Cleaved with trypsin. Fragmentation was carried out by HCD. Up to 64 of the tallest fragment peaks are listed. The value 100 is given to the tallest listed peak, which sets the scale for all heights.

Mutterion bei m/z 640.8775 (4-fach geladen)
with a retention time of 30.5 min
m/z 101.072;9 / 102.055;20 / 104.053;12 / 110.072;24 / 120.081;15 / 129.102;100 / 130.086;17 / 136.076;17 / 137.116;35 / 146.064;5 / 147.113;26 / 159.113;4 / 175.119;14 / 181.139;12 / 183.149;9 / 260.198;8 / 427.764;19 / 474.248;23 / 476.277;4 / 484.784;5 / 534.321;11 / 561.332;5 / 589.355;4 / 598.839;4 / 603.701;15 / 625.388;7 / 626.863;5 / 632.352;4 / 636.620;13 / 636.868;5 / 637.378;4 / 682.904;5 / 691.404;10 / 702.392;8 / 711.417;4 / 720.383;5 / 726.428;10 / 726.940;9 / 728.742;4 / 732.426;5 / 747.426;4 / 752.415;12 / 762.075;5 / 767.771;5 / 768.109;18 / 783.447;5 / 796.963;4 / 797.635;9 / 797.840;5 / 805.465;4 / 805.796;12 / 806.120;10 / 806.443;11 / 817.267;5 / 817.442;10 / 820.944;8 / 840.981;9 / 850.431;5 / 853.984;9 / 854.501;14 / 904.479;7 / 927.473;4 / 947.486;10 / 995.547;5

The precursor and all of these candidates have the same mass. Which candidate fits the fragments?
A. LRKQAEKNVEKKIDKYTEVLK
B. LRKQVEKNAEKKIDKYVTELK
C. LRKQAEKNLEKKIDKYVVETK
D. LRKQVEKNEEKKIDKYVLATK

Result: A, LRKQAEKNVEKKIDKYTEVLK.

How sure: 99%
Peak assignments:
m/z 147.113: y1
m/z 260.198: y2
m/z 589.355: y5
m/z 752.415: y6
m/z 995.547: y8
m/z 682.904: y11^2
m/z 747.426: y12^2
m/z 796.963: y13^2
m/z 853.984: y14^2
m/z 726.428: b6
m/z 427.764: b7^2
m/z 484.784: b8^2
m/z 534.321: b9^2
m/z 598.839: b10^2
m/z 726.940: b12^2
m/z 840.981: b14^2
m/z 603.701: b15^3
m/z 767.771: b19^3
m/z 805.465: b20^3
m/z 129.102: y1-H2O
m/z 130.086: y1-NH3
m/z 476.277: b8-NH3^2
m/z 636.620: precursor-NH3^4
m/z 101.072: imm(Q)
m/z 102.055: imm(E)
m/z 136.076: imm(Y)
m/z 636.868: precursor-NH3^4+i